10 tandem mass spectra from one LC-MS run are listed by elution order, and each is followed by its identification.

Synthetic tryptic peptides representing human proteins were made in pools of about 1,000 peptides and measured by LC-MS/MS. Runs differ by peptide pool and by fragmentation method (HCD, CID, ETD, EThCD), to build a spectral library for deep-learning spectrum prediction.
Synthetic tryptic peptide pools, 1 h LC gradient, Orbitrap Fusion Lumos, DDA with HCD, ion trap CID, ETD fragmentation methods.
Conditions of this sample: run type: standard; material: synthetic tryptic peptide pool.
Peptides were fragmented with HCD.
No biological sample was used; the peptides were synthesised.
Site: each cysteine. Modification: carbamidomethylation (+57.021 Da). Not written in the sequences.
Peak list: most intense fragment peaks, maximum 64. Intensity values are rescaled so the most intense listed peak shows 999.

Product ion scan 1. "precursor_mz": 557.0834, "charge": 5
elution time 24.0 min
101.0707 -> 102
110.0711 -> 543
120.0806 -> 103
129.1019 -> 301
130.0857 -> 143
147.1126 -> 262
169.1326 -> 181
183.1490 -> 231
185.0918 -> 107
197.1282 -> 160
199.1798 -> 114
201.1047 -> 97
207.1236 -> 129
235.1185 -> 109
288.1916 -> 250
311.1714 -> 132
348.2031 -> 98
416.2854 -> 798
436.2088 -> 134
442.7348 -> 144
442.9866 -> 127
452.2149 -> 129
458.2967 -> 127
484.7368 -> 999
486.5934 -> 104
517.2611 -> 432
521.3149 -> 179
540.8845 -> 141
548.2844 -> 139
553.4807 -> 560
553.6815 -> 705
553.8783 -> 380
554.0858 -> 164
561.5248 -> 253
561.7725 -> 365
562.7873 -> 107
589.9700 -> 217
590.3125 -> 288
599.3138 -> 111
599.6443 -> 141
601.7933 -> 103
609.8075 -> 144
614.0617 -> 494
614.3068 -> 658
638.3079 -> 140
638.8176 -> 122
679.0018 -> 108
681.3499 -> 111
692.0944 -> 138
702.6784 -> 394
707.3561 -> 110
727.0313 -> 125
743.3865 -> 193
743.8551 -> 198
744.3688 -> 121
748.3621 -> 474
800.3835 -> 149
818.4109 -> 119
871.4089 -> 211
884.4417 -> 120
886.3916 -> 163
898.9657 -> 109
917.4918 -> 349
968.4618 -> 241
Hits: {"QTVPIHAANLHIM(+15.99)HPHPPQEPSADK": "90%"}
Chemical formula: C122H189N37O36S
Theoretical neutral mass: 2780.3817 Da
Cleavages seen: 10 of 24
Stretches of unproven order: Q1-V3, P4-I5, A8-H11, I12-H14, P15-H16, P18-E20, P21-D24
Assigned peaks:
484.7368,y9²⁺
553.6815,p-NH3⁵⁺
553.4807,p-H2O⁵⁺
110.0711,Imm-H
748.3621,y20³⁺
517.2611,y5
702.6784,y19³⁺
553.8783,p-NH3⁵⁺ iso1
129.1019,y1-H2O
147.1126,y1
968.4618,y9
871.4089,y8
169.1326,int VP-CO
521.3149,b5-H2O
554.0858,p-NH3⁵⁺ iso2
197.1282,int VP
800.3835,y14²⁺
130.0857,y1-NH3
436.2088,y8²⁺
311.1714,b3-H2O
207.1236,int HP-CO
452.2149,int PPQE
818.4109,y22³⁺
235.1185,int HP
898.9657,b16-NH3²⁺
679.0018,y18³⁺
185.0918,int PS
601.7933,y11²⁺
101.0707,a1
348.2031,int PIH

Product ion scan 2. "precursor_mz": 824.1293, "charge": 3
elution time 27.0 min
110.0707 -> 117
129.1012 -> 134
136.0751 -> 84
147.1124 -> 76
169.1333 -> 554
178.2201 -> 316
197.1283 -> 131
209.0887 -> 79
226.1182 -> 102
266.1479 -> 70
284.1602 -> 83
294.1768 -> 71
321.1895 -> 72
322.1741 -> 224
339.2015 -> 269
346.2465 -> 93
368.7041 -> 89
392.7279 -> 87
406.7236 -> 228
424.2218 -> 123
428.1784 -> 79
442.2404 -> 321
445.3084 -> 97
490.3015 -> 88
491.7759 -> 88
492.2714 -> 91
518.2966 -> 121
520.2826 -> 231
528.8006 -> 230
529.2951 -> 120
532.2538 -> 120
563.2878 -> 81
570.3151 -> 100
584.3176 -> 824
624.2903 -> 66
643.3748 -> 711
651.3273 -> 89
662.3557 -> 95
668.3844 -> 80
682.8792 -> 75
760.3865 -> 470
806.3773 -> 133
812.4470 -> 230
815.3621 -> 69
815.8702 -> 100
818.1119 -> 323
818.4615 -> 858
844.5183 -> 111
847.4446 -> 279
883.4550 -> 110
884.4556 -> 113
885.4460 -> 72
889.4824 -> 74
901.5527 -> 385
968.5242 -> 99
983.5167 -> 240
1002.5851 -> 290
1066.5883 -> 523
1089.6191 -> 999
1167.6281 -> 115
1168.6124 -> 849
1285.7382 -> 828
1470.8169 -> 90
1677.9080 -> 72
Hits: {"QPIPVASHAVGQPVSTGGQTLVAKK": "99%"}
Chemical formula: C109H184N32O33
Theoretical neutral mass: 2469.3704 Da
Cleavages seen: 14 of 24
Stretches of unproven order: Q1-P2, P4-V5, A6-S7, H8-V10, P13-V14, G18-L21, A23-K24
Assigned peaks:
1089.6191,y11
818.4615,p-NH3³⁺
1168.6124,b12-NH3
1285.7382,y13
584.3176,b12-H2O²⁺
643.3748,y13²⁺
169.1333,int PV-CO
1066.5883,y22²⁺
901.5527,y9
818.1119,p-H2O³⁺
442.2404,b9-H2O²⁺
1002.5851,y10
339.2015,b3
983.5167,b10-NH3
520.2826,b11-H2O²⁺
812.4470,b8-H2O
406.7236,b8-H2O²⁺
322.1741,b3-NH3
129.1012,y1-H2O
197.1283,int PV
518.2966,b5-NH3
529.2951,b11²⁺
110.0707,Imm-H
1167.6281,b12-H2O
884.4556,b9-NH3
844.5183,y8
883.4550,b9-H2O
226.1182,b2
968.5242,y20²⁺
445.3084,y4
346.2465,y3
492.2714,b10-NH3²⁺
1470.8169,y15
491.7759,b10-H2O²⁺
284.1602,int PVS
563.2878,int PVASHA
209.0887,b2-NH3
147.1124,y1
682.8792,b14-NH3²⁺
889.4824,y18²⁺
321.1895,b3-H2O
885.4460,b9-NH3 iso1
266.1479,int PVS-H2O

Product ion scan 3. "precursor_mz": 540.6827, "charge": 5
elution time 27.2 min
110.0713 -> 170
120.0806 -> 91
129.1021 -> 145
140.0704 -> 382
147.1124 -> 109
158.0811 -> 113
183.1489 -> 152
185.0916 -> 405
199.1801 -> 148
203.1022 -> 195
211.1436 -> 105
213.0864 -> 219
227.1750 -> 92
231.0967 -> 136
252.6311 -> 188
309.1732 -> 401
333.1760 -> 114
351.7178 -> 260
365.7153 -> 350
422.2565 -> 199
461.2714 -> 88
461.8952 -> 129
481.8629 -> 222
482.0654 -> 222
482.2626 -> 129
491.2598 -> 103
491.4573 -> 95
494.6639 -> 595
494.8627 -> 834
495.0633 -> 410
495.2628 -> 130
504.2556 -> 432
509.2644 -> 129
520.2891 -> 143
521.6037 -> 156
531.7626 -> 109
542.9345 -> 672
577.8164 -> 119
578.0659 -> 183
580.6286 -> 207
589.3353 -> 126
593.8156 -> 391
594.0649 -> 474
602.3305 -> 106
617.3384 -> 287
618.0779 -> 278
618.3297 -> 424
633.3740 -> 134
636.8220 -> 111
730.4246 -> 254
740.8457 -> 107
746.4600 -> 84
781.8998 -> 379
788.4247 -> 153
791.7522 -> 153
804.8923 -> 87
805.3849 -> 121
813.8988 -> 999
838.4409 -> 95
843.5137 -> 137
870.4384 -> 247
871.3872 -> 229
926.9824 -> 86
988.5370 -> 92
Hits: {"ETPPTAHLILPEQHM(+15.99)SLAQQKADK": "90%"}
Chemical formula: C117H191N33O38S
Theoretical neutral mass: 2698.3749 Da
Cleavages seen: 11 of 23
Stretches of unproven order: E1-T2, P3-L8, P11-Q13, H14-M15, S16-L17, A18-Q19, A22-D23
Assigned peaks:
813.8988,y14²⁺
494.8627,y22⁵⁺ iso1
542.9345,y14³⁺
494.6639,y22⁵⁺
504.2556,int PPTAH
618.3297,y16³⁺
495.0633,y22⁵⁺ iso2
781.8998,y14-CH4SO²⁺
617.3384,int PPTAHL
870.4384,y15²⁺
213.0864,b2-H2O
580.6286,y15³⁺
203.1022,a2
110.0713,Imm-H
788.4247,y7
129.1021,y1-H2O
520.2891,int PTAHL
231.0967,b2
633.3740,int PTAHLI
495.2628,y22⁵⁺ iso3
589.3353,y5
805.3849,y14-NH3²⁺
333.1760,y3
636.8220,y11²⁺
147.1124,y1
838.4409,y15-CH4SO²⁺
988.5370,y9
461.2714,y4
804.8923,y14-H2O²⁺
926.9824,y16²⁺

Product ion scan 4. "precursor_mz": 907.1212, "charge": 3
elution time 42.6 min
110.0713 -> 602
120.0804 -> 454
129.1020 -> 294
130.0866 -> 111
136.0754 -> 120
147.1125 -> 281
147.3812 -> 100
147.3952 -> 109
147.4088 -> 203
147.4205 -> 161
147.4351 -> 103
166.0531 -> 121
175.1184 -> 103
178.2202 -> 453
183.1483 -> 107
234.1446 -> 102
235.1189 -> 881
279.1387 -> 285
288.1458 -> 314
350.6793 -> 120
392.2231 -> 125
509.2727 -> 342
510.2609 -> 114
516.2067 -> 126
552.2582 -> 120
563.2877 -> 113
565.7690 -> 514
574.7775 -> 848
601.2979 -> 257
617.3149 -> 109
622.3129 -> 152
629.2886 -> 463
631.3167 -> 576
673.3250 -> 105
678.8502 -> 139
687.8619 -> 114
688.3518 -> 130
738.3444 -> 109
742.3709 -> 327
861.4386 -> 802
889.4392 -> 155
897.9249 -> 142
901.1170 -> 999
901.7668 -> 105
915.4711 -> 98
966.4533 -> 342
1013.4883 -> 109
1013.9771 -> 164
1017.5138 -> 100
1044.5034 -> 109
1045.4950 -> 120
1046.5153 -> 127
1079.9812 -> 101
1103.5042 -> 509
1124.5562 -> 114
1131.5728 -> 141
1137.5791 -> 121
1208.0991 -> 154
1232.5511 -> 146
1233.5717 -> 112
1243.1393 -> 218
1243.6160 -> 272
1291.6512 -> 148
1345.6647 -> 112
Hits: {"HPAGSLHFTAEILLEHDINDSFQK": "99%"}
Chemical formula: C122H183N33O38
Theoretical neutral mass: 2718.3402 Da
Cleavages seen: 14 of 23
Stretches of unproven order: A3-L6, F8-A10, D17-I18, N19-D20, S21-Q23
Assigned peaks:
901.1170,p-H2O³⁺
235.1189,b2
574.7775,b11²⁺
861.4386,y23³⁺
110.0713,Imm-H
631.3167,b12²⁺
565.7690,b11-H2O²⁺
1103.5042,y9
120.0804,Imm-F
509.2727,y4
966.4533,y8
288.1458,b3-H2O
129.1020,y1-H2O
147.1125,y1
1243.6160,b12-H2O
1243.1393,y22²⁺
622.3129,b12-H2O²⁺
1291.6512,y23²⁺
1232.5511,y10
678.8502,b13-H2O²⁺
688.3518,b13²⁺ iso1
350.6793,b7²⁺
552.2582,y9²⁺
510.2609,b10²⁺
687.8619,b13²⁺
563.2877,b6
1233.5717,y10 iso1
130.0866,y1-NH3
738.3444,y6
673.3250,y11²⁺

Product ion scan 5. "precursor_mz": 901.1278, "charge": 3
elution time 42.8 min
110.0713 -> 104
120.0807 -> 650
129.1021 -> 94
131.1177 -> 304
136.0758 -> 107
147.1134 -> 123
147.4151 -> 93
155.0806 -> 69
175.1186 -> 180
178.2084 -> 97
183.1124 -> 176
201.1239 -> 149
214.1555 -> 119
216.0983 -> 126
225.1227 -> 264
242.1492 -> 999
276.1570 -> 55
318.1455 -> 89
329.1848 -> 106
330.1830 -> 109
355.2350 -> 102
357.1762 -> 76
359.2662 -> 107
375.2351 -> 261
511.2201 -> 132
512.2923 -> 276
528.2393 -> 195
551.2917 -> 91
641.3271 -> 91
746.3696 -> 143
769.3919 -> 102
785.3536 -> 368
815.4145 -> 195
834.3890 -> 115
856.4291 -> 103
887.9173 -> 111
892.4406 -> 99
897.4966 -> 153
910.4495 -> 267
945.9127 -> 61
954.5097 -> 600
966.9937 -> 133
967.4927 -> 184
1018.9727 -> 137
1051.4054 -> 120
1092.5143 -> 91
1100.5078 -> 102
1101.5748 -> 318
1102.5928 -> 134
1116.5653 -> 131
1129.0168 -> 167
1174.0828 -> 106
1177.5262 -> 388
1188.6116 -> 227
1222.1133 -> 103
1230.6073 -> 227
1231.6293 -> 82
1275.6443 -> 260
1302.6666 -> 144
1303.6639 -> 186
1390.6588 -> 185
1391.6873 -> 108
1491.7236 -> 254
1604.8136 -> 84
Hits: {"LQLDGNQITNLTDSSFGGTNLHSLR": "90%"}
Chemical formula: C114H185N35O41
Theoretical neutral mass: 2700.3467 Da
Cleavages seen: 17 of 24
Stretches of unproven order: L1-Q2, G5-N6, T9-N10, G18-L21, S23-L24
Assigned peaks:
242.1492,b2
120.0807,Imm-F
954.5097,y9
1101.5748,y10
512.2923,y4
910.4495,y17²⁺
225.1227,b2-NH3
375.2351,y3
1275.6443,y12
1491.7236,y14
1188.6116,y11
1230.6073,y23²⁺
1390.6588,y13
967.4927,y18²⁺ iso1
175.1186,y1
183.1124,int SL-H2O
897.4966,y8
201.1239,int SL
746.3696,y14²⁺
1102.5928,y10 iso1
966.9937,y18²⁺
1116.5653,y21²⁺
216.0983,int TN
214.1555,a2
1174.0828,y22²⁺
329.1848,int ITN
110.0713,Imm-H
1222.1133,y23-NH3²⁺
355.2350,b3
769.3919,b7
641.3271,b6
551.2917,y10²⁺
1604.8136,y15
357.1762,int QLD

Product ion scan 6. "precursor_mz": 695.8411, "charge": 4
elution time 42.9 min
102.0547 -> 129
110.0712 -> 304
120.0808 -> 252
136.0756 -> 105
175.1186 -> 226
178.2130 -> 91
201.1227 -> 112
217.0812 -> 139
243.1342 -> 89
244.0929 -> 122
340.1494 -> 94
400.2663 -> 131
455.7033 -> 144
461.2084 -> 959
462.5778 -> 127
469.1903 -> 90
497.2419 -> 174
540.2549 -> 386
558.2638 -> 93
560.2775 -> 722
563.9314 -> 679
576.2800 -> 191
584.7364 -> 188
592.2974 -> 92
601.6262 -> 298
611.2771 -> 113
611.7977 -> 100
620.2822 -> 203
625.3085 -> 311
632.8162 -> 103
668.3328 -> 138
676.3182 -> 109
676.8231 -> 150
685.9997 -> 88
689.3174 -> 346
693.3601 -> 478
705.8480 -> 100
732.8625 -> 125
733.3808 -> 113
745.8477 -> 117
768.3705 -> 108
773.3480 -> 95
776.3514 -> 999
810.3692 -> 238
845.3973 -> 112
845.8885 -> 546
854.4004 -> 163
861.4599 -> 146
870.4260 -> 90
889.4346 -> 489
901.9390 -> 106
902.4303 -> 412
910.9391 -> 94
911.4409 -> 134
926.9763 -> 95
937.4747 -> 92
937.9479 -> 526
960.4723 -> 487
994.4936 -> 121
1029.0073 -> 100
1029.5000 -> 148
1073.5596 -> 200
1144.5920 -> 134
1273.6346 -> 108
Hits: {"QDLEAAYHITDIHEALALSEVGNDR": "99%"}
Chemical formula: C119H186N34O43
Theoretical neutral mass: 2779.3413 Da
Cleavages seen: 14 of 24
Stretches of unproven order: Q1-D2, L3-H8, T10-I12, G22-D24
Assigned peaks:
776.3514,y7
461.2084,y4
560.2775,y5
845.8885,b15-NH3²⁺
937.9479,b17-NH3²⁺
889.4346,y8
960.4723,y9
902.4303,b16-NH3²⁺
689.3174,y6
110.0712,Imm-H
810.3692,b14-NH3²⁺
175.1186,y1
620.2822,b11-H2O²⁺
1073.5596,y10
854.4004,b15²⁺
676.8231,b12-H2O²⁺
455.7033,b8-H2O²⁺
217.0812,int TD
1144.5920,y11
911.4409,b16²⁺ iso1
102.0547,Imm-E
244.0929,b2
994.4936,b18-NH3²⁺
745.8477,b13-NH3²⁺
845.3973,b15-H2O²⁺
201.1227,int LS
1273.6346,y12
901.9390,b16-H2O²⁺
136.0756,Imm-Y
705.8480,y13²⁺
773.3480,b7-H2O
926.9763,y17²⁺
340.1494,b3-NH3
910.9391,b16²⁺
870.4260,y16²⁺
469.1903,b4-NH3
243.1342,int LE

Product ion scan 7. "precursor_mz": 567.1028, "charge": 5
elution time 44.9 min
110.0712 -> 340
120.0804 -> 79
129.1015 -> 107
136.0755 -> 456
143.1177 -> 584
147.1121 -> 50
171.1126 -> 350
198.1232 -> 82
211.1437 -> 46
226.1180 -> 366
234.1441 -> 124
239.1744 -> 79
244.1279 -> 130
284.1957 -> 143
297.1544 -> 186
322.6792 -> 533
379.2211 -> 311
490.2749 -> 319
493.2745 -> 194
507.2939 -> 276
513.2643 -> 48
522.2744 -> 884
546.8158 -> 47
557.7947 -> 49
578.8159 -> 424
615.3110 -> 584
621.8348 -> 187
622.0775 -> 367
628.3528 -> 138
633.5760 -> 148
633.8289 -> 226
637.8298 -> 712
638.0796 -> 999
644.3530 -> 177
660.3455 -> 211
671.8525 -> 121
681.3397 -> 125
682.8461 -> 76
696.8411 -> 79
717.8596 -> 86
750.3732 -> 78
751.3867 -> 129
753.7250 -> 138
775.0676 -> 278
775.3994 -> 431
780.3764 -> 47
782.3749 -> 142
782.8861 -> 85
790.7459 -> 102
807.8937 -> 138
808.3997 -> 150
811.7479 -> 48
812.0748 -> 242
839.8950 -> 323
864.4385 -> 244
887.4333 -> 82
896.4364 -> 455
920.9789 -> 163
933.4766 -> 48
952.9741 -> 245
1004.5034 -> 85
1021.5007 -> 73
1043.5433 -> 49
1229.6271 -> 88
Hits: {"GIIPQAPLHLLDEDYLGQARHM(+15.99)LSK": "99%"}
Chemical formula: C126H203N35O37S
Theoretical neutral mass: 2830.4800 Da
Cleavages seen: 15 of 24
Stretches of unproven order: G1-I2, P4-Q5, P7-L8, G17-L23
Assigned peaks:
522.2744,y9²⁺
143.1177,a2
136.0755,Imm-Y
896.4364,y15²⁺
775.3994,y20³⁺ iso1
578.8159,y10²⁺
171.1126,b2
110.0712,Imm-H
839.8950,y14²⁺
490.2749,y9-CH4SO²⁺
775.0676,y20³⁺
507.2939,int PQAPL
952.9741,y16²⁺
864.4385,y15-CH4SO²⁺
660.3455,y11²⁺
297.1544,int PQA
644.3530,int PQAPLH
920.9789,y16-CH4SO²⁺
808.3997,y14-CH4SO²⁺ iso1
284.1957,b3
782.3749,y13²⁺
628.3528,y11-CH4SO²⁺
807.8937,y14-CH4SO²⁺
751.3867,y19³⁺
681.3397,y17³⁺
234.1441,y2
129.1015,y1-H2O
717.8596,y12²⁺
782.8861,y13²⁺ iso1
887.4333,y15-H2O²⁺
750.3732,y13-CH4SO²⁺
1021.5007,y17²⁺
147.1121,y1
1043.5433,y9
513.2643,y9-H2O²⁺
546.8158,y10-CH4SO²⁺

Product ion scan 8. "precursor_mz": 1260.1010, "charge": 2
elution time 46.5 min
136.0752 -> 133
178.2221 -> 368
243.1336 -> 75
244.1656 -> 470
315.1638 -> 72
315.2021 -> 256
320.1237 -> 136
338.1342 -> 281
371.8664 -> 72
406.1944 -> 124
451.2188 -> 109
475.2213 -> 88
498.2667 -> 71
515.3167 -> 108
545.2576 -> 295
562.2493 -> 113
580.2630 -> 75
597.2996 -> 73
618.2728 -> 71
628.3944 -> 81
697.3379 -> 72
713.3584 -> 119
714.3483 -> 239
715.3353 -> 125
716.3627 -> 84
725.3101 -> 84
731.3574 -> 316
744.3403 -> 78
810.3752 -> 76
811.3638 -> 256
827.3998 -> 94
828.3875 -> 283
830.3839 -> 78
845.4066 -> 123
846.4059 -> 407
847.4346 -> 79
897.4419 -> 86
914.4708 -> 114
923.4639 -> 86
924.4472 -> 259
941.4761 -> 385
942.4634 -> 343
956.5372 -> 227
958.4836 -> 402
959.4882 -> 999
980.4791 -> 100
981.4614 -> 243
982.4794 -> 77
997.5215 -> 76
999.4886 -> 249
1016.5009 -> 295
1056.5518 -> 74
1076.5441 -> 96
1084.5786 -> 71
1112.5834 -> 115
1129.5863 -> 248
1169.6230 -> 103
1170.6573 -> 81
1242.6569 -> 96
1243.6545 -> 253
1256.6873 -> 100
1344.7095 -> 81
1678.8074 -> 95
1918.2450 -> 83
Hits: {"SSYLEYVSCSSSGGVGGDVLSLAPK": "90%"}
Chemical formula: C108H171N27O40S
Theoretical neutral mass: 2518.1897 Da
Cleavages seen: 9 of 24
Stretches of unproven order: S1-Y3, Y6-S11, S12-V15, G16-V19, S21-L22, P24-K25
Assigned peaks:
244.1656,y2
338.1342,b3
315.2021,y3
956.5372,y10
320.1237,b3-H2O
136.0752,Imm-Y
406.1944,int YLE
562.2493,b5-H2O
451.2188,b4
515.3167,y5
1256.6873,y14
725.3101,b6-H2O
628.3944,y6
580.2630,b5

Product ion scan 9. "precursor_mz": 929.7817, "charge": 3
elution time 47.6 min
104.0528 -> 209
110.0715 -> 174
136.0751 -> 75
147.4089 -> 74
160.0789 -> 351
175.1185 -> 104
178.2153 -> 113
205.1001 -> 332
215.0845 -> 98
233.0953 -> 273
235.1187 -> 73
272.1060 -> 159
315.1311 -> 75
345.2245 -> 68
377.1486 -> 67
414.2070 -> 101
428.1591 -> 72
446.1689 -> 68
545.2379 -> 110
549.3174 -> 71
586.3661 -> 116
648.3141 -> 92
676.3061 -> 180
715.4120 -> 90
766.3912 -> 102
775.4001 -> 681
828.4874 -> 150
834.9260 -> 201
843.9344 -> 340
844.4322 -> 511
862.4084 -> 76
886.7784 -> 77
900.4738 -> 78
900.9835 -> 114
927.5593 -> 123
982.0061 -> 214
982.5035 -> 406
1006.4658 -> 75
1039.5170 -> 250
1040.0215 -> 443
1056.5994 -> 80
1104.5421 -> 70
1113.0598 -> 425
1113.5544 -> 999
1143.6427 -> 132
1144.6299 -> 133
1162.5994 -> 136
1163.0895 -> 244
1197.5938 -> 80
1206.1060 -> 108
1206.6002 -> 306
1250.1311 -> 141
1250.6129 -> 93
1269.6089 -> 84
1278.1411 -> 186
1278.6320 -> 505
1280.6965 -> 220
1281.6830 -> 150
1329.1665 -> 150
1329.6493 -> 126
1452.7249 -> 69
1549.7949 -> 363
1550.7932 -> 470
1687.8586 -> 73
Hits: {"MTGSSVFDYIHPGDHSEVLEQLGLR": "99%"}
Chemical formula: C122H187N33O40S
Theoretical neutral mass: 2786.3334 Da
Cleavages seen: 19 of 24
Stretches of unproven order: M1-T2, G3-S4, G13-D14, Q21-L22, G23-L24
Assigned peaks:
1113.5544,y19²⁺ iso1
775.4001,y14²⁺
844.4322,y15²⁺ iso1
1278.6320,y23²⁺ iso1
1550.7932,y14 iso1
1040.0215,y18²⁺ iso1
1113.0598,y19²⁺
982.5035,y17²⁺ iso1
1549.7949,y14
843.9344,y15²⁺
205.1001,a2
233.0953,b2
1039.5170,y18²⁺
1163.0895,y20²⁺ iso1
1280.6965,y11
982.0061,y17²⁺
104.0528,Imm-M
834.9260,y15-H2O²⁺
1278.1411,y23²⁺
110.0715,Imm-H
272.1060,b3-H2O
828.4874,y7
1281.6830,y11 iso1
1162.5994,y20²⁺
1144.6299,y10 iso1
1143.6427,y10
927.5593,y8
586.3661,y5
900.9835,y16²⁺ iso1
545.2379,b6-H2O
1206.1060,y21²⁺
175.1185,y1
766.3912,y14-H2O²⁺
414.2070,int YIH
215.0845,b2-H2O
715.4120,y6
1269.6089,y23-NH3²⁺
1056.5994,y9
1197.5938,y21-NH3²⁺
900.4738,y16²⁺
136.0751,Imm-Y
235.1187,int HP
1104.5421,y19-NH3²⁺
1452.7249,y13
345.2245,y3
446.1689,b5-H2O
377.1486,b4

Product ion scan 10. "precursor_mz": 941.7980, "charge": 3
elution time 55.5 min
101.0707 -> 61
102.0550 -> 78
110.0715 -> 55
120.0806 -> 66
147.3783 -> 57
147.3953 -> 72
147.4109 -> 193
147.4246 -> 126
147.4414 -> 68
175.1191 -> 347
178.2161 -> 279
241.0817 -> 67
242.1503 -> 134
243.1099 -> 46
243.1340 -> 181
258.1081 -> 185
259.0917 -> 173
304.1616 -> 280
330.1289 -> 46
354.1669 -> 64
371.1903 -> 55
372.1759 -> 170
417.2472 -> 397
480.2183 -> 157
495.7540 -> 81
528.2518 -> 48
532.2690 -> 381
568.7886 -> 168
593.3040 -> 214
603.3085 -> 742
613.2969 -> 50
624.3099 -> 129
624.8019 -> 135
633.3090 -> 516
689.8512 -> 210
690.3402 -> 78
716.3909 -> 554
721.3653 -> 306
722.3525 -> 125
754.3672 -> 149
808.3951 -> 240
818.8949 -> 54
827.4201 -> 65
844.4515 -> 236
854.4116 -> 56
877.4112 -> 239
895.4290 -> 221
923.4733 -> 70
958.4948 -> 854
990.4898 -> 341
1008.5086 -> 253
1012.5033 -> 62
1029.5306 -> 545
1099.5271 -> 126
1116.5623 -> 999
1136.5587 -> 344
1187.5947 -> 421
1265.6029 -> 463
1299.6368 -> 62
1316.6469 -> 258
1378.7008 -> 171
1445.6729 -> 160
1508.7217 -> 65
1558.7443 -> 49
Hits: {"DVQHLQSSLQELEEASANQIADLER": "99%"}
Chemical formula: C117H191N35O46
Theoretical neutral mass: 2822.3682 Da
Cleavages seen: 21 of 24
Stretches of unproven order: D1-H4
Assigned peaks:
1116.5623,y10
958.4948,y8
603.3085,y5
716.3909,y6
1029.5306,y9
633.3090,b11²⁺
1265.6029,b11
1187.5947,y11
417.2472,y3
532.2690,y4
175.1191,y1
1136.5587,b10
721.3653,b6
304.1616,y2
1316.6469,y12
1008.5086,b9
808.3951,b7
877.4112,b8-H2O
844.4515,y7
895.4290,b8
593.3040,b5
689.8512,b12²⁺
258.1081,int QE
243.1340,int EL
259.0917,int EE
1378.7008,b12
372.1759,int ELE
568.7886,b10²⁺
1445.6729,y13
480.2183,b4
754.3672,b13²⁺
624.8019,b11-NH3²⁺
242.1503,int LQ
624.3099,b11-H2O²⁺
1099.5271,y10-NH3
495.7540,b9-H2O²⁺
102.0550,Imm-E
241.0817,int EE-H2O
827.4201,y7-NH3
354.1669,int ELE-H2O
1012.5033,y9-NH3
101.0707,Imm-Q
854.4116,b15²⁺
371.1903,int LQE
110.0715,Imm-H
818.8949,b14²⁺
330.1289,int EEA
243.1099,int NQ